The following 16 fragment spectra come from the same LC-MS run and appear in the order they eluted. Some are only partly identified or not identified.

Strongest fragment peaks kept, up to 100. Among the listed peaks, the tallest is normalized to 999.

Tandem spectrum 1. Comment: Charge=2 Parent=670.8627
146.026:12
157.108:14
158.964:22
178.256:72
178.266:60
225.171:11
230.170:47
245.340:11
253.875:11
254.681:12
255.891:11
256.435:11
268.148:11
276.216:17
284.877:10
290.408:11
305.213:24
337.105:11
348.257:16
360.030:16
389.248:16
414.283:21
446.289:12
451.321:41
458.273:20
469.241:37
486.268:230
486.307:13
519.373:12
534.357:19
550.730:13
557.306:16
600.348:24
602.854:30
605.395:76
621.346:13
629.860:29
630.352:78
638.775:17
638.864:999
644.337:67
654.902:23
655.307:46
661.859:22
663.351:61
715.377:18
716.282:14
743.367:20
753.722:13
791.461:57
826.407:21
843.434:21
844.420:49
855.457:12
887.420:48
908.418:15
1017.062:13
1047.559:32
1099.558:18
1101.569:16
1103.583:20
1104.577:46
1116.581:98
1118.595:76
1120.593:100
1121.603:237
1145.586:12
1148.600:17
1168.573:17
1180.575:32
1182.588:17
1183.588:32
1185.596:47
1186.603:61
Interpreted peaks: y1 +K[+304.2071] 451.32, y5 855.46, b4 486.27, b5 +A 557.31, b7 +DA 743.37, y2-CH4SO 534.36, y3-CH4SO 605.40, y5-CH4SO 791.46, b4-NH3 469.24, b6-NH3 655.31, b8-CH4SO 826.41, a4 458.27, a7 715.38, precursor-CH4SO++ 638.86, precursor-H2O++ 661.86, tag ion 305.21
Suggested sequence: RLTDADAM[+15.9949]K[+304.2071] [weak]
Observed mass: 1339.711 Da

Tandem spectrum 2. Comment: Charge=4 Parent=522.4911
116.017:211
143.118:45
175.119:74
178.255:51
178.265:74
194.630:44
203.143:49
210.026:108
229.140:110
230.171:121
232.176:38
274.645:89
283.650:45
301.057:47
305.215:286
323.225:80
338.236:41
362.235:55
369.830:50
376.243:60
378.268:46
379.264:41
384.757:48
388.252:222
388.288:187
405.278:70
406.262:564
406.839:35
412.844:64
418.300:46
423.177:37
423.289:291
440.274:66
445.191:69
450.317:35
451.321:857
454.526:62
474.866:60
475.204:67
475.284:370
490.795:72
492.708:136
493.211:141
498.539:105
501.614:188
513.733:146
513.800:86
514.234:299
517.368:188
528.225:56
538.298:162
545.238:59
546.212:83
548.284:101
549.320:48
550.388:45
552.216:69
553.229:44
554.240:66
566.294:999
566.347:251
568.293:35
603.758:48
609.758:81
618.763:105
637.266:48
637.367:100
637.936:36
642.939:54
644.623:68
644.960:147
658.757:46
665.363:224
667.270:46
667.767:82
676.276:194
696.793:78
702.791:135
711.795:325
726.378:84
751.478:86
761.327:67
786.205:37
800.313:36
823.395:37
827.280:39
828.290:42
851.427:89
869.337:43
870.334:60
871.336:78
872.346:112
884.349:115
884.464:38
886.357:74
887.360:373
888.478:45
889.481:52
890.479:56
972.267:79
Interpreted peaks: none
Suggested sequence: not identified
Observed mass: 2085.935 Da

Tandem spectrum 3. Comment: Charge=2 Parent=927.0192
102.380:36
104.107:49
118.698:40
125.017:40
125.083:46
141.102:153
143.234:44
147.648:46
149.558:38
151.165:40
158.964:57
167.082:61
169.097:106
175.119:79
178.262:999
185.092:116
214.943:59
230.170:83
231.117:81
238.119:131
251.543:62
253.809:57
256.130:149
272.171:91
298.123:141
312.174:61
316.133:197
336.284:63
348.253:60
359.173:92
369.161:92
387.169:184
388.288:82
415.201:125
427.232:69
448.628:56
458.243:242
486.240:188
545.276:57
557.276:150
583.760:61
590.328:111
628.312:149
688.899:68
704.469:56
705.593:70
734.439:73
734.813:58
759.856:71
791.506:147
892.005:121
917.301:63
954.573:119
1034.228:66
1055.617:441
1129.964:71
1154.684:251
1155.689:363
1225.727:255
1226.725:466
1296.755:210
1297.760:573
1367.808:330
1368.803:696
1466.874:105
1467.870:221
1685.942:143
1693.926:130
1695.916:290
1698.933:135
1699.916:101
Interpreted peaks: y1 +R 175.12, y2 +P 272.17, y3 +K[+304.2071] 704.47, y4 +S 791.51, y5 +Y 954.57, y6 +T 1055.62, y7 +V 1154.68, y8 +A 1225.73, y9 +A 1296.76, y10 +A 1367.81, y11 +V 1466.87, b2 +AP 169.10, b3 +S 256.13, b4 +M 387.17, b5 +V 486.24, b6 +A 557.28, b7 +A 628.31, b3-H2O 238.12, b4-H2O 369.16, a2 141.10, a4 359.17, a5 458.24, int(PSM-H2O) 298.12, int(PSM) 316.13, int(PSMV) 415.20
Suggested sequence: APSMVAAAVTYSK[+304.2071]PR [very strong]
Modifications: a TMTpro tag on K13
Mass error: +2.0 ppm
Observed mass: 1852.024 Da

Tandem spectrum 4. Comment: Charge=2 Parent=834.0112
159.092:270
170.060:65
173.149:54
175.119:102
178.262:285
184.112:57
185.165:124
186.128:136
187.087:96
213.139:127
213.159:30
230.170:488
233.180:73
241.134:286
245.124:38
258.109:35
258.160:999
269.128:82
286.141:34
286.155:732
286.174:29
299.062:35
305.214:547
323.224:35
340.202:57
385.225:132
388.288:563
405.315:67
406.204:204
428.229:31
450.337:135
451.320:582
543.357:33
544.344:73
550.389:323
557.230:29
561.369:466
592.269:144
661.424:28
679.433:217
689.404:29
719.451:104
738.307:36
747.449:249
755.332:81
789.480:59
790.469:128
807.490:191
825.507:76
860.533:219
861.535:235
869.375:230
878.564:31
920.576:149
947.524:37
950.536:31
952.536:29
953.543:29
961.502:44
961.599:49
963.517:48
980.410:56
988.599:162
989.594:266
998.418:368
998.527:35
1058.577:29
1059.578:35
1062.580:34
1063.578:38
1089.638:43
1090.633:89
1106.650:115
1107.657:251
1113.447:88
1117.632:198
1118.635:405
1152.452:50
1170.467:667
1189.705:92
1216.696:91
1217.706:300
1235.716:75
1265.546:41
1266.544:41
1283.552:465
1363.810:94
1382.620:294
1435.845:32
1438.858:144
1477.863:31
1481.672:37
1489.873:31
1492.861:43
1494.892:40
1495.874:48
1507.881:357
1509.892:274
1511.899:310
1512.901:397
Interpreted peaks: y1 +K[+304.2071] 451.32, y2 +V 550.39, y3 +E 679.43, y4 +Q 807.49, y5 +L 920.58, y6 +W 1106.65, b2 +K[+304.2071]Q 561.37, b3 +W 747.45, b4 +L 860.53, b5 +Q 988.60, b6 +E 1117.63, b7 +V 1216.70, y3-H2O 661.42, y4-H2O 789.48, y4-NH3 790.47, b2-H2O 543.36, b2-NH3 544.34, a1 405.32, a3 719.45, a6 1089.64, int(QWL) 428.23, imm(W) 159.09, tag ion 305.21, b4 iso1 861.54
Suggested sequence: K[+304.2071]QWLQEVK[+304.2071] [strong]
Modifications: a TMTpro tag on K1 and a TMTpro tag on K8
Mass error: +0.9 ppm
Observed mass: 1666.008 Da

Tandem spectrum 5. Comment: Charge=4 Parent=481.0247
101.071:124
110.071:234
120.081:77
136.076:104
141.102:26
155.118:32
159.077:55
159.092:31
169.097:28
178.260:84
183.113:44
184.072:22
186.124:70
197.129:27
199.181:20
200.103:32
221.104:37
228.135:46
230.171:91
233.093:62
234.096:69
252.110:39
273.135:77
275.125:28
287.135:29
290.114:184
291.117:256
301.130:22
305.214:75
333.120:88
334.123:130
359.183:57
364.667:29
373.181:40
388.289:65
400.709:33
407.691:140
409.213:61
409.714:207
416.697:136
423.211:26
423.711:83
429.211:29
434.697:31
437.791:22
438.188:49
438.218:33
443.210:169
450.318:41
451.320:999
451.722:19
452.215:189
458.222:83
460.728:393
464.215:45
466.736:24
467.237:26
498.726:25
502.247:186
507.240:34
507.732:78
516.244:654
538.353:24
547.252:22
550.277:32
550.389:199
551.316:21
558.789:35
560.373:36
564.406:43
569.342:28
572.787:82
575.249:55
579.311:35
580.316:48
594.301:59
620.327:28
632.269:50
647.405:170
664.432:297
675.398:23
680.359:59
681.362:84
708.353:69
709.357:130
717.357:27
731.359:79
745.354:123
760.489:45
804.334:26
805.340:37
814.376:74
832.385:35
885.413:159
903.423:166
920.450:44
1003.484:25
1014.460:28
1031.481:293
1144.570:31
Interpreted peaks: y1 +K[+304.2071] 451.32, y2 +V 550.39, y3 +N 664.43, b2 +NW 301.13, b3 +H 438.19, b4 +H 575.25, b5 +G 632.27, b6 +L 745.35, b6++ 373.18, b7 +S 832.39, b7++ 416.70, b8 +A 903.42, b8++ 452.22, b9 +Q 1031.48, b9++ 516.24, b10 +I 1144.57, b10++ 572.79, y3-NH3 647.41, y4-NH3 760.49, b6-NH3++ 364.67, b7-H2O 814.38, b7-H2O++ 407.69, b8-H2O 885.41, b8-H2O++ 443.21, b9-NH3 1014.46, b9-H2O++ 507.24, b9-NH3++ 507.73, b11-H2O++ 620.33, a2 273.14, a4 547.25, a6 717.36, a9 1003.48, int(SA) 159.08, int(AQ) 200.10, int(LN) 228.14, int(HH) 275.13, int(SAQ) 287.14, imm(Q) 101.07, imm(H) 110.07, imm(W) 159.09, tag ion 305.21
Suggested sequence: NWHHGLSAQILNVK[+304.2071] [very strong]
Modifications: a TMTpro tag on K14
Mass error: +2.2 ppm
Observed mass: 1920.070 Da

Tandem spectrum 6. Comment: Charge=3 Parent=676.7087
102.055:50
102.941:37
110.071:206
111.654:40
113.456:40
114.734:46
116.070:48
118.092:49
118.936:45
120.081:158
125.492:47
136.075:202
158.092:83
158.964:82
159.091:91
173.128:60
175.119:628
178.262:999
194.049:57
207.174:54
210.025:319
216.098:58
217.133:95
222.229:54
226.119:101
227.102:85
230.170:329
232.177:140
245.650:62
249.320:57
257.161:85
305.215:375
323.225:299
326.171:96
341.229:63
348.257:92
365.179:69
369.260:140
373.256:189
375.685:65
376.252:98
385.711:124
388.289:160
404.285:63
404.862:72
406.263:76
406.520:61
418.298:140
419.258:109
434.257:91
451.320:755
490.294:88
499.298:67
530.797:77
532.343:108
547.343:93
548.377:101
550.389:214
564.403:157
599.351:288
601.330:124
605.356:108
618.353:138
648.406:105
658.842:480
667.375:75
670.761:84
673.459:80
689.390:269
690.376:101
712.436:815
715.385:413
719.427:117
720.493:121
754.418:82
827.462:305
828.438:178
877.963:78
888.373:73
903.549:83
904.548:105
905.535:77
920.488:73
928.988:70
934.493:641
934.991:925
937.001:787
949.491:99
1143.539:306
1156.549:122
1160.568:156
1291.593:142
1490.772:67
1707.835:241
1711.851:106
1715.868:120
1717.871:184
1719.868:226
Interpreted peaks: y1 +R 175.12, y3 +VV 373.26, y5 +PE 599.35, y6 +L 712.44, y7 +D 827.46, y9 +W[+31.9898]D 1160.57, y10 +M 1291.59, b1++ +[+304.2071]-K[+304.2071] 369.26, b4++ +MW[+31.9898]D 601.33, b5++ +D 658.84, b6++ +L 715.39, b8++ +PE 828.44, b9++ +V 877.96, y1-NH3 158.09, y2-NH3 257.16, y9-NH3 1143.54, int(DLP) 326.17, imm(E) 102.06, imm(W) 159.09, tag ion 305.22
Suggested sequence: [+304.2071]-K[+304.2071]MW[+31.9898]DDLPEVVR [strong]
Modifications: a TMTpro tag on the N-terminus, a TMTpro tag on K1 and dioxidation on W3
Mass error: +1.8 ppm
Observed mass: 2027.104 Da

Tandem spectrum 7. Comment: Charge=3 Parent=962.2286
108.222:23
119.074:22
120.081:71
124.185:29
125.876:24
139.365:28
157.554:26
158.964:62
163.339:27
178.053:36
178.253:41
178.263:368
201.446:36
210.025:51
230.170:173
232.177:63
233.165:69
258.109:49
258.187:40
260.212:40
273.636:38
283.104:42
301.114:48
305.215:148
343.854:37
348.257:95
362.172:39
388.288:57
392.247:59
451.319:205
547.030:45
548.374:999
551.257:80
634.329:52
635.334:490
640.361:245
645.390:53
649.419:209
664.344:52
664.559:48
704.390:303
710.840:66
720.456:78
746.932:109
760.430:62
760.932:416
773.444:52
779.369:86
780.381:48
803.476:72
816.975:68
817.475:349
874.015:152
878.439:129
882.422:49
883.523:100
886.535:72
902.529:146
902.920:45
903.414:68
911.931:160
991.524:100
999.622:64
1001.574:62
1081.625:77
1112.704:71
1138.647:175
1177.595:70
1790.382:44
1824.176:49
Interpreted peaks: y1 +K[+304.2071] 451.32, y2 +P 548.37, y3 +T 649.42, y4 +A 720.46, y5 +Y 883.52, y7 +PT 1081.63, y8 +G 1138.65, y12++ 803.48, b1 +[+304.2071]-S 392.25, b3 +QD 635.33, b6++ +PK[+304.2071]D 640.36, b7++ +Q 704.39, b8++ +L 760.93, b9++ +L 817.48, b10++ +L 874.02, b11++ +G 902.53, b13++ +PT 1001.57, int(PTY) 362.17, int(DPK[+304.2071]) 645.39, int(QDPK[+304.2071]) 773.44, int(PK[+304.2071]DQL) 886.54, int(PK[+304.2071]DQLL) 999.62, tag ion 305.22
Suggested sequence: [+304.2071]-SQDPK[+304.2071]DQLLLGPTYATPK[+304.2071] [very strong]
Modifications: a TMTpro tag on the N-terminus, a TMTpro tag on K5 and a TMTpro tag on K18
Mass error: +3.9 ppm
Observed mass: 2883.664 Da

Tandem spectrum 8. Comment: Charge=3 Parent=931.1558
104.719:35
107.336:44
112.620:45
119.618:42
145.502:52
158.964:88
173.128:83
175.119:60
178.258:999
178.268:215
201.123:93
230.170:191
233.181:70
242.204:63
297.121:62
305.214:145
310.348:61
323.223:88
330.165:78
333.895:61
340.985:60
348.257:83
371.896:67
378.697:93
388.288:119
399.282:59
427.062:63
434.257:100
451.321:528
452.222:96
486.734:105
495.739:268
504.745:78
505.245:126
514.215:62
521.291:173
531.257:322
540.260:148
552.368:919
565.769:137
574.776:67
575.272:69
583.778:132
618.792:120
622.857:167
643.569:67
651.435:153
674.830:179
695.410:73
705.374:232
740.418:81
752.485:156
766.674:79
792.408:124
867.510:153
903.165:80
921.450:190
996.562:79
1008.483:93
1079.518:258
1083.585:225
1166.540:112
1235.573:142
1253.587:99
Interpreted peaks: y1 +K[+304.2071] 451.32, y2 +T 552.37, y3 +V 651.44, y4 +T 752.49, y5 +D 867.51, y6 +E 996.56, y7 +S 1083.59, b1 +[+304.2071]-E 434.26, b2 +S 521.29, b4 +PS 705.37, b5 +S 792.41, b6 +Q[+0.9840] 921.45, b7 +S 1008.48, b8 +A 1079.52, b10 +SS 1253.59, b10-H2O 1235.57, int(SL-CO) 173.13, int(SL) 201.12, int(SLE) 330.17, tag ion 305.21
Suggested sequence: [+304.2071]-ESPSSQ[+0.9840]SASSLEVLSEDTVTK[+304.2071] selected as M+1 [strong]
Modifications: a TMTpro tag on the N-terminus, deamidation on Q6 and a TMTpro tag on K21
Observed mass: 2790.446 Da (M+1 peak)

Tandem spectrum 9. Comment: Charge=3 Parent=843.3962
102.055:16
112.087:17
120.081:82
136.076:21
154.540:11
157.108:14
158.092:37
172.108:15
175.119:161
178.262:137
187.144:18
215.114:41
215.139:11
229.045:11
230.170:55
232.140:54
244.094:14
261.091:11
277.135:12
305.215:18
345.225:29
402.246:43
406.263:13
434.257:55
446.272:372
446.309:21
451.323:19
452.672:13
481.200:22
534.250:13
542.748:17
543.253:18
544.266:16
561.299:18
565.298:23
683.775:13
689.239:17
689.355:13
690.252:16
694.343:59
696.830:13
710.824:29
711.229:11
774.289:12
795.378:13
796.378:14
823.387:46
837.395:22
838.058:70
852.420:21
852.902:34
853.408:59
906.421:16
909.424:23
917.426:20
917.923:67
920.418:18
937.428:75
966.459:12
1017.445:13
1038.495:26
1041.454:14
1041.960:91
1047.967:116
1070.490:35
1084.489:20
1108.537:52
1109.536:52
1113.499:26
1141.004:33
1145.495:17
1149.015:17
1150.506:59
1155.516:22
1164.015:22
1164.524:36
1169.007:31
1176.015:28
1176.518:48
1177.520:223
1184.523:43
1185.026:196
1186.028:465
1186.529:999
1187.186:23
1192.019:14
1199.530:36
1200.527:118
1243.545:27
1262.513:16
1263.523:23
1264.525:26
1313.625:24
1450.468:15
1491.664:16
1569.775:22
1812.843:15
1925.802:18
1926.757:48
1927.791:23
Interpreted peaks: y1 +R 175.12, y2 +G 232.14, y3 +I 345.23, y4 +T 446.27, y5 +D 561.30, y7 +YE 853.41, y9 +AN 1038.50, y10 +A 1109.54, y14++ 796.38, y16++ +EN 917.92, y18++ +ME 1047.97, b1 +[+304.2071]-E 434.26, b2 +M 565.30, b3 +E 694.34, b4 +E 823.39, b5 +N 937.43, b6 +F 1084.49, b7 +A 1155.52, y1-H2O 157.11, y1-NH3 158.09, y2-NH3 215.11, y5-NH3 544.27, y11-NH3 1243.55, a1 406.26, precursor-H2O+++ 837.40, imm(E) 102.06, imm(R-NH3) 112.09, imm(F) 120.08, imm(Y) 136.08, tag ion 305.22
Suggested sequence: [+304.2071]-EMEENFALEAANYEDTIGR with a sodium ion in place of a proton (+21.982 Da) (unlocalised) [strong]
Observed mass: 2527.167 Da

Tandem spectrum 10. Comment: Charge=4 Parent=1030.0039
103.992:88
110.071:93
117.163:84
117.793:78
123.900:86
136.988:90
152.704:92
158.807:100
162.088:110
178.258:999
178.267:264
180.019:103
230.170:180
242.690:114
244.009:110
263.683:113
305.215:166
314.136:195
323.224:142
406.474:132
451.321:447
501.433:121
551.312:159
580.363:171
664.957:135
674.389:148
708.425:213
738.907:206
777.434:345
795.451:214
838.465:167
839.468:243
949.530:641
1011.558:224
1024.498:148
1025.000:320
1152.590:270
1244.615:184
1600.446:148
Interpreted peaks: y1 +K[+304.2071] 451.32, y2 +E 580.36, y3 +Q 708.43, y4 +M 839.47, y7 +PSE 1152.59, b4 777.43, b15++ 1024.50, b19++ 1244.62, int(PSE) 314.14, imm(H) 110.07, tag ion 305.22, b15++ iso1 1025.00
Suggested sequence: [+304.2071]-LTEELQTVENGYHDNPTLEVM[+15.9949]ETPSEMQEK[+304.2071] selected as M+1 [moderate] / [+304.2071]-LTEELQTVEN[+0.9840]GYHDNPTLEVM[+15.9949]ETPSEMQEK[+304.2071] [very weak]
Either deamidation, or the instrument picked a heavier isotope.
Observed mass: 4115.986 Da (M+1 peak)

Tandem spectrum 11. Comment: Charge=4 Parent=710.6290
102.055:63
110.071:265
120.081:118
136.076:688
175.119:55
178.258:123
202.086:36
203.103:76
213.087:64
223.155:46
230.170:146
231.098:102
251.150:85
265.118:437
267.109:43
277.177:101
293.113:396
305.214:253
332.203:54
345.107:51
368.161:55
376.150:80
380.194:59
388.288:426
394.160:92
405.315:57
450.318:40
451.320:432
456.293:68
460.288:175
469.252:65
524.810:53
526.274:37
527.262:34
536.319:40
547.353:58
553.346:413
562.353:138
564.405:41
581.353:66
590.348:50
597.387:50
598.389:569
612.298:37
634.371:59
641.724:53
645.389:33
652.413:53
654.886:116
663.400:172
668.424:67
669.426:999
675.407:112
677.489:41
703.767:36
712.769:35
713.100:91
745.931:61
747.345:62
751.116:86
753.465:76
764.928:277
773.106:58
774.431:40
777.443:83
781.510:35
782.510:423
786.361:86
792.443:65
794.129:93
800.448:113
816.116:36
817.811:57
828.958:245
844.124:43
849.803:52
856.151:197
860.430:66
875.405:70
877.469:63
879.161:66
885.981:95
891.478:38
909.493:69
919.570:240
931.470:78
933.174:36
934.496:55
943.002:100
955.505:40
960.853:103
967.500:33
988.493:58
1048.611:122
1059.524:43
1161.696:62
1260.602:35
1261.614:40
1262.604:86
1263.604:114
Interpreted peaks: y1 +K[+304.2071] 451.32, y2 +F 598.39, y3 +A 669.43, y4 +L 782.51, y5 +H 919.57, y5++ 460.29, y6 +E 1048.61, y6++ 524.81, y7 +L 1161.70, y7++ 581.35, y8++ +F 654.89, y10++ +GY 764.93, y11++ +A 800.45, y12++ +G 828.96, y13++ +N 885.98, y14++ +N 943.00, y15+++ +K[+304.2071] 773.11, y16+++ +E 816.12, y17+++ +T 849.80, b2 +YE 293.11, b3 +T 394.16, b5 +EK[+304.2071] 955.51, y13-NH3++ 877.47, y14-NH3++ 934.50, b3-H2O 376.15, b5-H2O++ 469.25, b6-H2O++ 526.27, b8-NH3++ 612.30, a2 265.12, int(ET-CO) 203.10, int(ET-H2O) 213.09, int(HL-CO) 223.16, int(ET) 231.10, int(HL) 251.15, int(EH) 267.11, int(GYF) 368.16, int(LEH) 380.19, int(FLEH) 527.26, int(K[+304.2071]N) 547.35, int(EK[+304.2071]) 562.35, int(TEK[+304.2071]-H2O) 645.39, int(TEK[+304.2071]) 663.40, int(TEK[+304.2071]N) 777.44, int(ETEK[+304.2071]) 792.44, imm(E) 102.06, imm(H) 110.07, imm(F) 120.08, imm(Y) 136.08, tag ion 305.21
Suggested sequence: YETEK[+304.2071]NNGAGYFLEHLAFK[+304.2071] [very strong]
Modifications: a TMTpro tag on K5 and a TMTpro tag on K19
Mass error: +1.1 ppm
Observed mass: 2838.487 Da

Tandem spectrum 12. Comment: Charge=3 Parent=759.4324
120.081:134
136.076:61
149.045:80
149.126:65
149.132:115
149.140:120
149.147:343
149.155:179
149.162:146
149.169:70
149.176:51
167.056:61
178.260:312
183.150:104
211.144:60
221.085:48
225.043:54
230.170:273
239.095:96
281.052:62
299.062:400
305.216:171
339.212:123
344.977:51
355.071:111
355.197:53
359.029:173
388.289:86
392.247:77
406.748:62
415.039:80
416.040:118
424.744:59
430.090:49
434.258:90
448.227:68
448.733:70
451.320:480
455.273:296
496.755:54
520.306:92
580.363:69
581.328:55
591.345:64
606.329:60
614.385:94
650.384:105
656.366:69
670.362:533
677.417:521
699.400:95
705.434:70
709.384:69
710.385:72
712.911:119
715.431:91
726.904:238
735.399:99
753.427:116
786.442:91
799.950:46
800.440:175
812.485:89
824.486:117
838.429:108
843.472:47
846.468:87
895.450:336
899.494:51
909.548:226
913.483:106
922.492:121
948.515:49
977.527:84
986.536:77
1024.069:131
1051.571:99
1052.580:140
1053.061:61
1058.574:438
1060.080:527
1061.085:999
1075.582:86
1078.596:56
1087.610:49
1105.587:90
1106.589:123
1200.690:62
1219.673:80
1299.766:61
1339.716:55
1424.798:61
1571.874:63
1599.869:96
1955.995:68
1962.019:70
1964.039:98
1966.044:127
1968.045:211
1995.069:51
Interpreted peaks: none
Suggested sequence: none found
Observed mass: 2275.275 Da

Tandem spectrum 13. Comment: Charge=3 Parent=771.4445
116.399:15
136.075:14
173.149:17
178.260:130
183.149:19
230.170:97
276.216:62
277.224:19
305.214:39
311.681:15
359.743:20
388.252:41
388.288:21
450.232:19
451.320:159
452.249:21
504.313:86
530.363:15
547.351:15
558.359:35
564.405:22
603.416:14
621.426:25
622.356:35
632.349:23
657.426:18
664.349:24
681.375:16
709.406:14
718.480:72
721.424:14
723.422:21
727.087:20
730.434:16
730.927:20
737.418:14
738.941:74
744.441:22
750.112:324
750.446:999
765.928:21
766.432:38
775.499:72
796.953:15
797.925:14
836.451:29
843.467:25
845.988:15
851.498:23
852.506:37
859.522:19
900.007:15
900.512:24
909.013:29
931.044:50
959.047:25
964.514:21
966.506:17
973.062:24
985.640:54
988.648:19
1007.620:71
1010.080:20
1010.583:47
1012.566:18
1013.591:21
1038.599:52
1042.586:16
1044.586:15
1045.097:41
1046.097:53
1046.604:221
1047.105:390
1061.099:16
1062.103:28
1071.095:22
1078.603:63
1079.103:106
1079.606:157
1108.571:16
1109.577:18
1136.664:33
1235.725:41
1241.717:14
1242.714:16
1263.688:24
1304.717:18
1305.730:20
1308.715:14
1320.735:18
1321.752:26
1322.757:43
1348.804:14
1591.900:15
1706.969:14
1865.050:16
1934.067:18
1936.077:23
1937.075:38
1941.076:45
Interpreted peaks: none
Suggested sequence: not identified
Observed mass: 2311.312 Da

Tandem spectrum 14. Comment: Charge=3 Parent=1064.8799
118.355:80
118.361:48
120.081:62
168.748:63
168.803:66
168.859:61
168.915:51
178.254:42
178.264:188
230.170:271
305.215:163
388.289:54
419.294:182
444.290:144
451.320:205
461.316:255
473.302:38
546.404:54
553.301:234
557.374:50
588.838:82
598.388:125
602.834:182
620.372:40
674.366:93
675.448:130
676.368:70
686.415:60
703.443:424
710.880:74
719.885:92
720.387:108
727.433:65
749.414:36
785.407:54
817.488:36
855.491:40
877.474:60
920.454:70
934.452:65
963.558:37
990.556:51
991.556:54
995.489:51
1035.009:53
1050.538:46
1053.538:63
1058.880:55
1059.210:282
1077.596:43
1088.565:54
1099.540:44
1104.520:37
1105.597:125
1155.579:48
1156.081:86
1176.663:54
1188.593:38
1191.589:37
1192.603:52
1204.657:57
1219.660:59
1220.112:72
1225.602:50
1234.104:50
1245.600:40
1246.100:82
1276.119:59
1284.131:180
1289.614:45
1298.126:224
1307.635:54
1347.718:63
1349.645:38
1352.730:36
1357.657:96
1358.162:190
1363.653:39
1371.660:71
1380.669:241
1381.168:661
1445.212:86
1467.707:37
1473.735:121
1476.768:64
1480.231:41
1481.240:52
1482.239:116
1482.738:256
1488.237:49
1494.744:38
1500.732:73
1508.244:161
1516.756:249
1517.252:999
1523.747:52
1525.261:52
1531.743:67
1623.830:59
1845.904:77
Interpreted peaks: y1 +K[+304.2071] 451.32, y2 +F 598.39, y3 +E[+21.9819] 749.41, y4 +Q 877.47, y5 +I 990.56, y7 +TQ 1219.66, y8 +Q 1347.72, y8++ 674.37, y9 +E 1476.77, y10 +F 1623.83, y19++ 1245.60, b1 +[+304.2071]-R 461.32, b3 +IE 703.44, b5 +GG 817.49, b7 +SS 991.56, b8 +N 1105.60, b8++ 553.30, b9 +V 1204.66, b9++ 602.83, b10++ +F 676.37, b11++ +S 719.89, b12++ +M 785.41, b14 +FE 1845.90, b20++ 1298.13, b21++ +F 1371.66, y21-H2O++ 1357.66, y21-NH3++ 1358.16, b2-NH3 557.37, b3-NH3 686.42, b8-NH3 1088.57, b11-H2O++ 710.88, b20-NH3++ 1289.61, a2 546.40, a3 675.45, a7 963.56, a8 1077.60, a9 1176.66, precursor-H2O+++ 1058.88, precursor-NH3+++ 1059.21, imm(F) 120.08, tag ion 305.22, b11++ iso1 720.39, y19++ iso1 1246.10
Suggested sequence: [+304.2071]-RIEGGSSNVFSMFEQTQIQEFK[+304.2071], carrying a sodium ion in place of a proton (+21.982 Da) at an undetermined site [strong]
Observed mass: 3191.618 Da

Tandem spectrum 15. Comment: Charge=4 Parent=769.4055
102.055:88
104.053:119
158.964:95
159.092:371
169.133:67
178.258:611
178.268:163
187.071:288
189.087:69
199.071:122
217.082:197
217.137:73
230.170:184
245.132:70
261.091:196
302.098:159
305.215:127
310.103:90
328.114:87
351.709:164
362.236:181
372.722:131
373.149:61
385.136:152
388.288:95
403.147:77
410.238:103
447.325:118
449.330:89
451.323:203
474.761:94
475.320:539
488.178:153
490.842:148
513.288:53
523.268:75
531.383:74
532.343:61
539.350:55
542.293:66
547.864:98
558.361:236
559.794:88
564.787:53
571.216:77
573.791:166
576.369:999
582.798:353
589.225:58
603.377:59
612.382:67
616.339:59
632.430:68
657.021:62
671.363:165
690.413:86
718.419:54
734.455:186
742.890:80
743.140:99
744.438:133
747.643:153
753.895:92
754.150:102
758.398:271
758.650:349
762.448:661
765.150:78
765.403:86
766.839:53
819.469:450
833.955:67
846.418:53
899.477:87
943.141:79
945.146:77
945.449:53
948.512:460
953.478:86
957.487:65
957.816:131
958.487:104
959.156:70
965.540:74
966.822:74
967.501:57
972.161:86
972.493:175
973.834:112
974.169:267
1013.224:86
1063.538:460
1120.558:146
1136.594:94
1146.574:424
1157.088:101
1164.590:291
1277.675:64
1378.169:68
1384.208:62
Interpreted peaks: y1 +K[+304.2071] 451.32, y3++ +PK[+304.2071] 490.84, y4++ +N 547.86, y5++ +E 612.38, y8++ +E[+37.9469]YL 833.96, y9++ +M 899.48, y11+++ +TL 671.36, y14++ +GED 1157.09, b1 +[+304.2071]-G 362.24, b2 +I 475.32, b3 +T 576.37, b4 +W 762.45, b5 +G 819.47, b6 +E 948.51, b7 +D 1063.54, b8 +T 1164.59, b9 +L 1277.68, y4-NH3++ 539.35, y5-H2O++ 603.38, b3-H2O 558.36, b4-H2O 744.44, b8-H2O 1146.57, a2 447.33, a4 734.46, a8 1136.59, precursor-NH3++++ 765.15, int(GE) 187.07, int(DT-CO) 189.09, int(DT-H2O) 199.07, int(DT) 217.08, int(LM-CO) 217.14, int(LM) 245.13, int(GED) 302.10, int(WGE) 373.15, int(GEDT) 403.15, int(WGED) 488.18, imm(E) 102.06, imm(M) 104.05, imm(W) 159.09, tag ion 305.22, precursor-NH3++++ iso1 765.40
Suggested sequence: [+304.2071]-GITWGEDTLMEYLENPK[+304.2071]K[+304.2071] and a calcium ion in place of two protons (+37.947 Da), position not fixed by the fragments [strong]
Observed mass: 3073.593 Da

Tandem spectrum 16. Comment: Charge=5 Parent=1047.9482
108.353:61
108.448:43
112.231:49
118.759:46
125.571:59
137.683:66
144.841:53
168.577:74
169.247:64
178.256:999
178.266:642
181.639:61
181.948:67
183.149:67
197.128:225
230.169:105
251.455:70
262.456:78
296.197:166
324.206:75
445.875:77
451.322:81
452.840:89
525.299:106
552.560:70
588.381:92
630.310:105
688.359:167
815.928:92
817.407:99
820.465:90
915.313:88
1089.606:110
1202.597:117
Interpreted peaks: y1 +K[+304.2071] 451.32, y2 +H 588.38, y4 +TM 820.47, b2 +[+304.2071]-GY 525.30, b3 +Y 688.36, b4 +E 817.41, b8 1202.60
Suggested sequence: [+304.2071]-GYYEQTGVGPLPVVLFN[+0.9840]GMPFEK[+304.2071]EQLDPDELETITMHK[+304.2071] [weak]
Observed mass: 5234.705 Da

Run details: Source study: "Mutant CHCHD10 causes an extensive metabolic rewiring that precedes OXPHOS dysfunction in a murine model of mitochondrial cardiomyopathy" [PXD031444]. Derived from Mus musculus. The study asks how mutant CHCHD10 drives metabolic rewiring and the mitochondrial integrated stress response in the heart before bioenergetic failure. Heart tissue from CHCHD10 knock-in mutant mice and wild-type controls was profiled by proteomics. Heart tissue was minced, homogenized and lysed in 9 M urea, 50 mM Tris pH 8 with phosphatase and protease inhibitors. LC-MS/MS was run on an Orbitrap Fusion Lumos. Digested with trypsin. Spectra from Orbitrap Fusion Lumos, fragmentation method HCD.